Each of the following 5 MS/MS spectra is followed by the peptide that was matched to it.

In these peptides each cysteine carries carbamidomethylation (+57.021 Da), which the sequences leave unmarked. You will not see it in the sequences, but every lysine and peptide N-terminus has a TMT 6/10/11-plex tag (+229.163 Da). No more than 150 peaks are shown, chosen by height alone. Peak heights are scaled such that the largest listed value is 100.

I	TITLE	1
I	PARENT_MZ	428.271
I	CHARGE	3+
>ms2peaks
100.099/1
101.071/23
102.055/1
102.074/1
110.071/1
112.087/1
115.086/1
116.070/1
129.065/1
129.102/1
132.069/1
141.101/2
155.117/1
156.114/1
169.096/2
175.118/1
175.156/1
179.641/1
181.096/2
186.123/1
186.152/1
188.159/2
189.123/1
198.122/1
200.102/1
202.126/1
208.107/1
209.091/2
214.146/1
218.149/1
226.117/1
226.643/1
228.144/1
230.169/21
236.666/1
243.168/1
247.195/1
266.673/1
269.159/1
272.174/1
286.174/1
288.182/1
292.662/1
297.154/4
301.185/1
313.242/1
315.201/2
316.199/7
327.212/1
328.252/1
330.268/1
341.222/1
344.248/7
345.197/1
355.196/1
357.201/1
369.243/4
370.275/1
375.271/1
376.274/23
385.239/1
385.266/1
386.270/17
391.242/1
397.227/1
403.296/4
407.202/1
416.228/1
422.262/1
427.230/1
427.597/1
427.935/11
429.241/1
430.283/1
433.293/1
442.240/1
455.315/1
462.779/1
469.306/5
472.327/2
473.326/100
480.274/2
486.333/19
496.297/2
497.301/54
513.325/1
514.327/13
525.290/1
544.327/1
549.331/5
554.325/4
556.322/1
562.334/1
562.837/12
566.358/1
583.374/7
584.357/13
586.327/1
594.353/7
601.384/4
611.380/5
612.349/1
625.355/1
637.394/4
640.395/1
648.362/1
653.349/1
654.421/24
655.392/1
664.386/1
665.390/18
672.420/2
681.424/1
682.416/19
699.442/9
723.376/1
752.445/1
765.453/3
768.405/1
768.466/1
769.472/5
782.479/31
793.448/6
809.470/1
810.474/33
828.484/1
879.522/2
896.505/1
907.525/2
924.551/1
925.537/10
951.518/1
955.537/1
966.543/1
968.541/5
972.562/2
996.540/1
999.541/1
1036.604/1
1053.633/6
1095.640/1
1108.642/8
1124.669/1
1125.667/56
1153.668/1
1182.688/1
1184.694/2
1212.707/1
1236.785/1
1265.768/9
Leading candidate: RQPAQPK
Posterior probability: 0.99
Mods: only the fixed ones
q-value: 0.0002
Explained peaks: 376.274 = y1, 473.326 = y2, 601.384 = y3, 672.420 = y4, 769.472 = y5, 385.239 = y5^2+, 386.270 = b1, 514.327 = b2, 611.380 = b3, 682.416 = b4, 810.474 = b5, 907.525 = b6, 455.315 = y2-H2O, 583.374 = y3-H2O, 584.357 = y3-NH3, 655.392 = y4-NH3, 752.445 = y5-NH3, 497.301 = b2-NH3, 594.353 = b3-NH3, 665.390 = b4-NH3, 793.448 = b5-NH3, 397.227 = b5-NH3^2+, 486.333 = a2, 654.421 = a4, 782.479 = a5, 422.262 = precursor-H2O^3+, 141.101 = int(PA-CO), 169.096 = int(PA), 198.122 = int(QP-CO), 200.102 = int(AQ), 226.117 = int(QP), 297.154 = int(QPA), 101.071 = imm. Q, 112.087 = imm. R-NH3, 230.169 = intact tag, 102.074 = imm. Q M+1

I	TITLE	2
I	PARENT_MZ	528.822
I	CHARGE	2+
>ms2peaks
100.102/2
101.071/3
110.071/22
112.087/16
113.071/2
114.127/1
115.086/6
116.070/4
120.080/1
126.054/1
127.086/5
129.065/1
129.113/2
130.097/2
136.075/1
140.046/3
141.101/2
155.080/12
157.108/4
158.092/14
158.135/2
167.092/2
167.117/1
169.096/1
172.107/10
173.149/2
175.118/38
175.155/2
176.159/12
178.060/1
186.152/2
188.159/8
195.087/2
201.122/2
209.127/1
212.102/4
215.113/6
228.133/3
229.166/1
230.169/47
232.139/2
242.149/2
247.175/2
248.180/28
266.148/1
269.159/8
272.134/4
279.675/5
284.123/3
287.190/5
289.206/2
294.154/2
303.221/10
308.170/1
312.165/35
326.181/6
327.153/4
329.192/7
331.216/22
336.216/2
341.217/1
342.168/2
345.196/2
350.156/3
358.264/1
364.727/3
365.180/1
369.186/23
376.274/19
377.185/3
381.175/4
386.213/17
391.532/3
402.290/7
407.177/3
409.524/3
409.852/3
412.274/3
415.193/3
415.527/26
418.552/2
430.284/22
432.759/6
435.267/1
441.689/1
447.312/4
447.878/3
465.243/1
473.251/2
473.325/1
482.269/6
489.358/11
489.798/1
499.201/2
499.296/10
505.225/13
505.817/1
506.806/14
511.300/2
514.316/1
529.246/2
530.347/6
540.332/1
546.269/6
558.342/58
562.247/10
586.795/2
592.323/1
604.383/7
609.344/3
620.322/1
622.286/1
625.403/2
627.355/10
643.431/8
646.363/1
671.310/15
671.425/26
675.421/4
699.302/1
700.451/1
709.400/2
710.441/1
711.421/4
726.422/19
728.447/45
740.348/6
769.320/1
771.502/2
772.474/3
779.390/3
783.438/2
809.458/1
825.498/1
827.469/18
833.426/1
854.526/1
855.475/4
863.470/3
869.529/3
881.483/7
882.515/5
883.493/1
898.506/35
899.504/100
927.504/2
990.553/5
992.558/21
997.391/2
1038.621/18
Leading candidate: TVQLGPGR
Posterior probability: 0.99
Mods: only the fixed ones
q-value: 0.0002
Explained peaks: 175.118 = y1, 232.139 = y2, 329.192 = y3, 386.213 = y4, 499.296 = y5, 627.355 = y6, 726.422 = y7, 331.216 = b1, 430.284 = b2, 558.342 = b3, 671.425 = b4, 728.447 = b5, 825.498 = b6, 882.515 = b7, 157.108 = y1-H2O, 158.092 = y1-NH3, 215.113 = y2-NH3, 312.165 = y3-NH3, 369.186 = y4-NH3, 482.269 = y5-NH3, 709.400 = y7-NH3, 412.274 = b2-H2O, 540.332 = b3-H2O, 710.441 = b5-H2O, 711.421 = b5-NH3, 303.221 = a1, 402.290 = a2, 643.431 = a4, 700.451 = a5, 854.526 = a7, 212.102 = int(GPG), 341.217 = int(VQL), 101.071 = imm. Q, 112.087 = imm. R-NH3, 129.113 = imm. R, 230.169 = intact tag

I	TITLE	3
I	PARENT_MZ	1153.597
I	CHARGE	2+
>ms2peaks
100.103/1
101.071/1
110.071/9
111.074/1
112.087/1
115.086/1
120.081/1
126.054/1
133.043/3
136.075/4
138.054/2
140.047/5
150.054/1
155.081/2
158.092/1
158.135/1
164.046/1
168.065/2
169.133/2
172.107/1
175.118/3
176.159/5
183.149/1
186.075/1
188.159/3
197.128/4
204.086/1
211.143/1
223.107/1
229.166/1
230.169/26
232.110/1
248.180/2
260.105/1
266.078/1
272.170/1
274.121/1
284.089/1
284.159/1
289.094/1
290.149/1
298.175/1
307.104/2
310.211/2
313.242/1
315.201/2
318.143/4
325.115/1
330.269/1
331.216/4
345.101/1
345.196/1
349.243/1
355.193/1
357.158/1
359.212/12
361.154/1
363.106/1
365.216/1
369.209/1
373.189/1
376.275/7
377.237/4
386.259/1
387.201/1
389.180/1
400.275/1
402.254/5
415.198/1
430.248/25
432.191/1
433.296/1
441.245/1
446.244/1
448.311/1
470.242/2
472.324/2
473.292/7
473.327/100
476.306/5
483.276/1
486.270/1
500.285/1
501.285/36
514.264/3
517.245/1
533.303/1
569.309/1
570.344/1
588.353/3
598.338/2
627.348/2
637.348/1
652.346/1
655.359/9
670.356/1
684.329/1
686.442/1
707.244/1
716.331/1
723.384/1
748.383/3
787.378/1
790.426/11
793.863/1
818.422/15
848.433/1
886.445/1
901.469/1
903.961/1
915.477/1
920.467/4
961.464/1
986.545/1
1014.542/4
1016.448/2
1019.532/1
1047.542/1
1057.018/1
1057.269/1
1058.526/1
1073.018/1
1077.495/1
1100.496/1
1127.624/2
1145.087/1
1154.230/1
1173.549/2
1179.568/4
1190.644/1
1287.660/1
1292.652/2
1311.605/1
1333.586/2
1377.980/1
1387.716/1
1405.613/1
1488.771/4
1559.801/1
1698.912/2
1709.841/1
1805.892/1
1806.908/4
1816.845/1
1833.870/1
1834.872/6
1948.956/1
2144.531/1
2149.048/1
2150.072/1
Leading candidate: EAAPGYPVICVTACDPK
Posterior probability: 0.99
Mods: only the fixed ones
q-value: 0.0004
Explained peaks: 376.275 = y1, 473.327 = y2, 588.353 = y3, 748.383 = y4, 920.467 = y6, 1019.532 = y7, 1179.568 = y8, 1292.652 = y9, 1488.771 = y11, 1805.892 = y14, 359.212 = b1, 430.248 = b2, 501.285 = b3, 598.338 = b4, 655.359 = b5, 818.422 = b6, 915.477 = b7, 1014.542 = b8, 1127.624 = b9, 1287.660 = b10, 1833.870 = b15, 570.344 = y3-H2O, 483.276 = b3-H2O, 637.348 = b5-H2O, 331.216 = a1, 402.254 = a2, 473.292 = a3, 790.426 = a6, 986.545 = a8, 1145.087 = precursor-NH3^2+, 155.081 = int(PG), 169.133 = int(PV-CO), 197.128 = int(PV), 232.110 = int(CV-CO), 260.105 = int(CV), 274.121 = int(IC), 310.211 = int(PVI), 318.143 = int(PGY), 361.154 = int(CVT), 373.189 = int(VIC), 389.180 = int(APGY), 415.198 = int(PGYP), 432.191 = int(CVTA), 470.242 = int(PVIC), 514.264 = int(PGYPV), 569.309 = int(PVICV), 627.348 = int(PGYPVI), 670.356 = int(PVICVT), 133.043 = imm. C(cam), 136.075 = imm. Y, 230.169 = intact tag

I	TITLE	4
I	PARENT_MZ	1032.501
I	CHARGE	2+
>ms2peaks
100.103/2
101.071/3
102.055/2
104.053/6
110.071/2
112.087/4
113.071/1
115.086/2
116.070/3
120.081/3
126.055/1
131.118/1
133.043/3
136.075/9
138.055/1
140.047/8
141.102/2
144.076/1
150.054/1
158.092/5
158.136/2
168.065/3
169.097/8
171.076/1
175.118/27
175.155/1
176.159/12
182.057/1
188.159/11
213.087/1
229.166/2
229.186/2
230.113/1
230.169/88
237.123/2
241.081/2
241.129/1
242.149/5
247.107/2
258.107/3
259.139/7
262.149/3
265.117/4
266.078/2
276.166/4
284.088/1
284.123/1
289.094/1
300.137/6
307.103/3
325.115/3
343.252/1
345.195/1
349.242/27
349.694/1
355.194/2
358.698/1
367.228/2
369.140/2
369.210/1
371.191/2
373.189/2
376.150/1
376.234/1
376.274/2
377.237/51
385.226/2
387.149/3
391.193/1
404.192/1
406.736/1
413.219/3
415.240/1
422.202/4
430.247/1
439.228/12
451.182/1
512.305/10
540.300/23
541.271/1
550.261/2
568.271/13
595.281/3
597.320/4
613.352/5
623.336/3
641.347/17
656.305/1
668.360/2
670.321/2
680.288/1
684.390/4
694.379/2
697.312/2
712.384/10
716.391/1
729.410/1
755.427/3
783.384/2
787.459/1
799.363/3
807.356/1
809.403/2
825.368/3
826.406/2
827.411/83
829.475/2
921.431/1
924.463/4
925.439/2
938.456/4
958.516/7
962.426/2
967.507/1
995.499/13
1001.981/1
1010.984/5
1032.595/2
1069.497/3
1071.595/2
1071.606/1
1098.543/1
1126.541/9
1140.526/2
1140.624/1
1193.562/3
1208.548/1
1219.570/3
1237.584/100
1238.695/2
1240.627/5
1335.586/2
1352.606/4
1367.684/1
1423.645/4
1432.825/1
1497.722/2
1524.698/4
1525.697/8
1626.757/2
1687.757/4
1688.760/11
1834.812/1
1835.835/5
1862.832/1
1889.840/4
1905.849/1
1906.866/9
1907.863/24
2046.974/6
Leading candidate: FYTADPAMLQEEYTR
Posterior probability: 0.99
Mods: only the fixed ones
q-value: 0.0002
Explained peaks: 175.118 = y1, 276.166 = y2, 439.228 = y3, 568.271 = y4, 697.312 = y5, 825.368 = y6, 938.456 = y7, 1069.497 = y8, 1140.526 = y9, 1237.584 = y10, 1352.606 = y11, 1423.645 = y12, 1524.698 = y13, 1687.757 = y14, 377.237 = b1, 540.300 = b2, 641.347 = b3, 712.384 = b4, 827.411 = b5, 924.463 = b6, 995.499 = b7, 1126.541 = b8, 1367.684 = b10, 158.092 = y1-NH3, 259.139 = y2-NH3, 422.202 = y3-NH3, 550.261 = y4-H2O, 680.288 = y5-NH3, 807.356 = y6-H2O, 921.431 = y7-NH3, 1219.570 = y10-H2O, 1335.586 = y11-NH3, 623.336 = b3-H2O, 694.379 = b4-H2O, 809.403 = b5-H2O, 349.242 = a1, 512.305 = a2, 613.352 = a3, 684.390 = a4, 967.507 = a7, 1098.543 = a8, 141.102 = int(PA-CO), 169.097 = int(PA), 213.087 = int(DP), 230.113 = int(QE-CO), 237.123 = int(YT-CO), 242.149 = int(LQ), 247.107 = int(YT-H2O), 258.107 = int(QE), 265.117 = int(YT), 284.123 = int(ADP), 300.137 = int(PAM), 369.140 = int(QEE-H2O), 371.191 = int(LQE), 373.189 = int(MLQ), 387.149 = int(QEE), 413.219 = int(PAML), 451.182 = int(YTAD), 670.321 = int(PAMLQE), 101.071 = imm. Q, 102.055 = imm. E, 104.053 = imm. M, 112.087 = imm. R-NH3, 120.081 = imm. F, 136.075 = imm. Y, 230.169 = intact tag

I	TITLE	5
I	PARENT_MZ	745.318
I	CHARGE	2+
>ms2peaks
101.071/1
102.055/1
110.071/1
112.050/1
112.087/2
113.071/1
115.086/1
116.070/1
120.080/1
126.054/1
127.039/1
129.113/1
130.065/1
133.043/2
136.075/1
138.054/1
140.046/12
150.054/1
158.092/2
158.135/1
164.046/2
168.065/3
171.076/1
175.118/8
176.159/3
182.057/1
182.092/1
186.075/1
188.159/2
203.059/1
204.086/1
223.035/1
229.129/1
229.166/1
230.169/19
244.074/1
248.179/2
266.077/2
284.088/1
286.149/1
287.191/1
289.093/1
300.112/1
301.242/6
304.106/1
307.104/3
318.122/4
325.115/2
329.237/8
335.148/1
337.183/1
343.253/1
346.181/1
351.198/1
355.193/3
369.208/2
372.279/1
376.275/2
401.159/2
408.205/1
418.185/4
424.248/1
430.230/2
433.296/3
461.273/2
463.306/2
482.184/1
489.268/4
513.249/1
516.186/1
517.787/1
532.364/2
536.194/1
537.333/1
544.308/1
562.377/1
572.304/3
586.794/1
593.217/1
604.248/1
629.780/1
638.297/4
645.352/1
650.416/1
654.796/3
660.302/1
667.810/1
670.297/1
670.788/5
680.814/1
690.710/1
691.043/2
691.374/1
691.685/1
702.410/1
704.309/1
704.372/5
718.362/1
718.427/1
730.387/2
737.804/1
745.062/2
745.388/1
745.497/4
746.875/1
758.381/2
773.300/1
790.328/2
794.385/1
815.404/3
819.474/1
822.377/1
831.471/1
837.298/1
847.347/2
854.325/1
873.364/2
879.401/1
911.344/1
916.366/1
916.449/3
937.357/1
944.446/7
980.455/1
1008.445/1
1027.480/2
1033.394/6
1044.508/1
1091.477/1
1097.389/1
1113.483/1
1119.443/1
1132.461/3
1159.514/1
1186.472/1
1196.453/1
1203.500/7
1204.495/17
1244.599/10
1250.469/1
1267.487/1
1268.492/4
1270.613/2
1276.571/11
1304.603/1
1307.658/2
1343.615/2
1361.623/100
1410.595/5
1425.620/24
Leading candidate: VCM[Oxidation]WGEM[Oxidation]CR
Posterior probability: 0.90
Mods: oxidation on M3 and oxidation on M7
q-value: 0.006
Explained peaks: 175.118 = y1, 335.148 = y2, 482.184 = y3, 854.325 = y6, 329.237 = b1, 489.268 = b2, 822.377 = b4, 879.401 = b5, 1008.445 = b6, 158.092 = y1-NH3, 318.122 = y2-NH3, 418.185 = y3-CH4SO, 593.217 = y4-H2O, 604.248 = y5-CH4SO, 790.328 = y6-CH4SO, 837.298 = y6-NH3, 937.357 = y7-CH4SO, 1097.389 = y8-CH4SO, 572.304 = b3-CH4SO, 758.381 = b4-CH4SO, 815.404 = b5-CH4SO, 944.446 = b6-CH4SO, 1091.477 = b7-CH4SO, 301.242 = a1, 461.273 = a2, 794.385 = a4, 980.455 = a6, 102.055 = imm. E, 112.087 = imm. R-NH3, 129.113 = imm. R, 133.043 = imm. C(cam), 230.169 = intact tag

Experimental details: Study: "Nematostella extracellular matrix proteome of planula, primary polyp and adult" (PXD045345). The origin of the sample is Nematostella vectensis. Digested with trypsin. Source instrument: Q Exactive.